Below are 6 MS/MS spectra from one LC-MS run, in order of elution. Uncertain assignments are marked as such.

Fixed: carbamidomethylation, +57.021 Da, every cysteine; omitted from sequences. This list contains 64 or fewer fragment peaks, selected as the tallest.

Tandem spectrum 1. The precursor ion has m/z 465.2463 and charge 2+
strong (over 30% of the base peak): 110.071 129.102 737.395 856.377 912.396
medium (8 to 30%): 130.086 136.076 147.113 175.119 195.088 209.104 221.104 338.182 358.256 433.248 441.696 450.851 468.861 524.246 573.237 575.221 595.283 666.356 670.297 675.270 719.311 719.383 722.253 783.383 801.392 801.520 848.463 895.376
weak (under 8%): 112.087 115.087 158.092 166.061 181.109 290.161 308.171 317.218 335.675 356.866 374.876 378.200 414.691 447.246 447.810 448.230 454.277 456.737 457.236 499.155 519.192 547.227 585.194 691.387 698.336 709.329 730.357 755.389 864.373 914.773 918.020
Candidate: KAM[Oxidation]EHGLK (0.90)
Mods: oxidation on M3 | Monoisotopic mass: 928.4800 Da | Precursor error: -2.1 ppm | Matched intensity: 32% | Bond coverage: 6 of 7
Labelled peaks: imm H 110.071 | y1-H2O 129.102 | y1-NH3 130.086 | y1 147.113 | y3 317.218 | precursor-CH4SO++ 433.248 | y4 454.277 | precursor-NH3++ 456.737 | y6-CH4SO 666.356 | b6 670.297 | b7-CH4SO 719.383 | y6 730.357 | y7-CH4SO 737.395 | a7 755.389 | b7 783.383 | y7 801.392

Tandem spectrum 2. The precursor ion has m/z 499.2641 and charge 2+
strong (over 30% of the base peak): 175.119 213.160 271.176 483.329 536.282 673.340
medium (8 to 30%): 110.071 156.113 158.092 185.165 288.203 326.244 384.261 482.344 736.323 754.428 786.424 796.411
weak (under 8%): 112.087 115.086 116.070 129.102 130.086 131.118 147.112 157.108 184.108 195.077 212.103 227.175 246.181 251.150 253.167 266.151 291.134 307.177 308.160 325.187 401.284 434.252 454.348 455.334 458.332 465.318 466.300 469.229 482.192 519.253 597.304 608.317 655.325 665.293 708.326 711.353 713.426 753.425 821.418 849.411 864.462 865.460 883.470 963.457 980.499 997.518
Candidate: NPIHPYTR (0.60) or NPLHPYTR (0.30)
Mass alone cannot separate the I and L versions.
Labelled peaks, assuming the first: imm H 110.071 | imm R-NH3 112.087 | y1-H2O 157.108 | y1-NH3 158.092 | y1 175.119 | a2 184.108 | b2-NH3 195.077 | b2 212.103 | internal IH 251.150 | b3-H2O 307.177 | b3-NH3 308.160 | b3 325.187 | y4-NH3 519.253 | y4 536.282 | internal PIHPY 608.317 | y5-H2O 655.325 | y5 673.340 | y6 786.424 | y7-H2O 865.460 | y7 883.470 | precursor 997.518

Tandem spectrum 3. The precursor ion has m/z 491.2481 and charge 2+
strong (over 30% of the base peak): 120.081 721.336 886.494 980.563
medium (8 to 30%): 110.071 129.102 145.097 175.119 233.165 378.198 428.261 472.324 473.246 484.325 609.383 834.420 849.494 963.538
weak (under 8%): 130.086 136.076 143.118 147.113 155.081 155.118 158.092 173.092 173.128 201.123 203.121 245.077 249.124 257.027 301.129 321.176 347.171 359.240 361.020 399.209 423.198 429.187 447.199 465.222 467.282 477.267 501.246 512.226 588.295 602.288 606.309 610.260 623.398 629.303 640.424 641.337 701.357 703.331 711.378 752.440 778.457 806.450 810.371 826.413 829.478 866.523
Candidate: FIDEVGSSK (0.99)
Mods: none | Monoisotopic mass: 980.4815 Da | Precursor error: +0.2 ppm | Matched intensity: 28% | Bond coverage: 7 of 8
Labelled peaks: imm F 120.081 | y1-H2O 129.102 | y1-NH3 130.086 | y1 147.113 | a2 233.165 | y3 321.176 | y4 378.198 | y5 477.267 | y6-H2O 588.295 | y6 606.309 | y7-H2O 703.331 | y7 721.336 | y8 834.420

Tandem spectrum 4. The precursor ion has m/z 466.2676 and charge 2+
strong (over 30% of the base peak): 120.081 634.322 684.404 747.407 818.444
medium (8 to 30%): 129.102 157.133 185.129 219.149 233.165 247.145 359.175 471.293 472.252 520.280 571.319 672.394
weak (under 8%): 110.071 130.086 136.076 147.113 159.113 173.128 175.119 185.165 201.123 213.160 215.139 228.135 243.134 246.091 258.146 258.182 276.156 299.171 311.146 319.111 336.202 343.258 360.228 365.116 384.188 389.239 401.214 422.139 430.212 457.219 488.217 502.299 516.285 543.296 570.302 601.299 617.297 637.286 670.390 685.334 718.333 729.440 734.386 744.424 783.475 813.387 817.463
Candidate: IAINMLEK (0.99)
Mods: none | Monoisotopic mass: 930.5208 Da | Precursor error: -0.2 ppm | Matched intensity: 49% | Bond coverage: 7 of 7
Labelled peaks: y1-H2O 129.102 | y1-NH3 130.086 | y1 147.113 | a2 157.133 | b2 185.129 | internal LE-CO 215.139 | internal IN 228.135 | internal LE 243.134 | internal NM 246.091 | y2-H2O 258.146 | y2 276.156 | internal AIN 299.171 | internal INM 359.175 | y3 389.239 | y7-NH3++ 401.214 | internal AINM 430.212 | internal NMLE 488.217 | y4 520.280 | b5 543.296 | y5-NH3 617.297 | y5 634.322 | y6 747.407 | y7 818.444

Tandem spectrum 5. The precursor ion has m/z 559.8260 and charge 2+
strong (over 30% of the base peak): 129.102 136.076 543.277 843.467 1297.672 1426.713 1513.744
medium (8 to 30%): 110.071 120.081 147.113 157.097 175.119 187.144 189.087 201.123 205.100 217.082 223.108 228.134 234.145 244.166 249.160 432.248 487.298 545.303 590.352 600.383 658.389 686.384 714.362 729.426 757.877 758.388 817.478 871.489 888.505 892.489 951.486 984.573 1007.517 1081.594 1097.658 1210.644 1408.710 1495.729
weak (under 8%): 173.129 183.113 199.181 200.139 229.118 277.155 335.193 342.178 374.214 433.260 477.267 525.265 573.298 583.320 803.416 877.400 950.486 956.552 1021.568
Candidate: TSLNILSGVSK (0.90)
Mods: none | Monoisotopic mass: 1117.6343 Da | Precursor error: +2.8 ppm | Matched intensity: 9% | Bond coverage: 6 of 10
Labelled peaks: y1-H2O 129.102 | y1 147.113 | b2 189.087 | y2 234.145 | y5 477.267 | y6 590.352 | y8 817.478

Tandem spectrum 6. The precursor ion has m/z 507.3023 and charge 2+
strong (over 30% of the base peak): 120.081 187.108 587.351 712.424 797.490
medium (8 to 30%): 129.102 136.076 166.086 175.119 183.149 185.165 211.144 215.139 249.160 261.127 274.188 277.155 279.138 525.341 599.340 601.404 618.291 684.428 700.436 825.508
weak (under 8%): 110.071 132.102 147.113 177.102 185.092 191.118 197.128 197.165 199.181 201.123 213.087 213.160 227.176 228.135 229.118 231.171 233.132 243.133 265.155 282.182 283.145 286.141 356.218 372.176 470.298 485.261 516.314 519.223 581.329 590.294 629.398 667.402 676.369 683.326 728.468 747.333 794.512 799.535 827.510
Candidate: DLGVAAILNK (0.45)
Labelled peaks: y1-H2O 129.102 | y1 147.113 | a2 201.123 | b2 229.118 | b3 286.141 | y4-NH3 470.298 | y6 629.398 | y7 728.468

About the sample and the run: Protein cleavage by trypsin. Instrument: Orbitrap Exploris 480.